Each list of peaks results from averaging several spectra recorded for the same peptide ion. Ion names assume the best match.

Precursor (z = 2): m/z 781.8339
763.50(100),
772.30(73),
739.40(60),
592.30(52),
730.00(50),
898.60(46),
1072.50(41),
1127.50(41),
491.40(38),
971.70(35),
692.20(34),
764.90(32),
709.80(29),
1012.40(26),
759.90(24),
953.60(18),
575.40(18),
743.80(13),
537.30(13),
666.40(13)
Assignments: 739.40: y6+; 592.30: y5+; 1072.50: b10+; 1127.50: y10+; 491.40: y4+; 709.80: y12++; 1012.40: y9+; 953.60: b9-H2O+; 575.40: y5-NH3+; 666.40: b6+
Best hit: SGYQDDSAFTNTEK
Confidence in the match: very high
Not ruled out: none
Modified residues: none; Theoretical neutral mass: 1561.6532 Da; From protein: Mechanosensitive ion channel protein Msy2 (msy2, O14050); Residues: 12-25; Taxon: Schizosaccharomyces pombe

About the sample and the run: In terms of species, the sample is from Schizosaccharomyces pombe. For these spectra the fragmentation method was CID. Fragments were measured at unit resolution, so match them within 0.5 m/z.